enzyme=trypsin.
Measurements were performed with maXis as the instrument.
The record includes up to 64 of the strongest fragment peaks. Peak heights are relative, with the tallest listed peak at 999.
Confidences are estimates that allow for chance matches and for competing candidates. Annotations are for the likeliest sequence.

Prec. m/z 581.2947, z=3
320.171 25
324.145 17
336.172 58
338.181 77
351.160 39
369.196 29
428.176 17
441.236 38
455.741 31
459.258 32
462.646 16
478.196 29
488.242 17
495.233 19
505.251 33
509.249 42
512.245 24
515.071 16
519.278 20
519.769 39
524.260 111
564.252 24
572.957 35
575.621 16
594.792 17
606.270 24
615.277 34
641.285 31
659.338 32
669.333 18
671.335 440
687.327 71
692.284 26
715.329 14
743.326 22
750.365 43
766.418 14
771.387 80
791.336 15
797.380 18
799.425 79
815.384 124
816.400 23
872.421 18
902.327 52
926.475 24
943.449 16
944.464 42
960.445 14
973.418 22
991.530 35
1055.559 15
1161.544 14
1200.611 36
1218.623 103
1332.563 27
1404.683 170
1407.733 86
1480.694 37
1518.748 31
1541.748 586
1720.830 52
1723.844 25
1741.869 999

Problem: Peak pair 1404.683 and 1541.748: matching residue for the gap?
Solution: It works out to 137.065, which fits histidine (H) (residue mass 137.059).

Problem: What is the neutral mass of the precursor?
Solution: Applying (m/z − 1.00728) × 3 yields 1740.862 Da.

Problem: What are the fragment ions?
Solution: 459.26: y4, 671.34: y6, 336.17: y6^2, 799.43: y7, 1055.56: y9, 1218.62: y10, 1404.68: y11, 1541.75: y12, 771.39: y12^2, 338.18: b3, 524.26: b4, 687.33: b5, 815.38: b6, 943.45: b7, 455.74: y8-17^2, 519.28: y9-18^2, 519.77: y9-17^2, 1200.61: y10-18, 320.17: b3-18, 797.38: b6-18, 1480.69: b12-18, 575.62: parent-17^3, 1741.87: parent, 324.15: HW internal, 428.18: PDQS internal, 606.27: WYQQ internal

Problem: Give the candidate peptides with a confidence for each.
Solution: SLHWYQQKPDQSPK
Reliability: near certain, 99%

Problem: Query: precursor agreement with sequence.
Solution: Calculation gives m/z 581.2934, hence an error of +2.2 ppm.

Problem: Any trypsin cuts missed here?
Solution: The peptide contains none.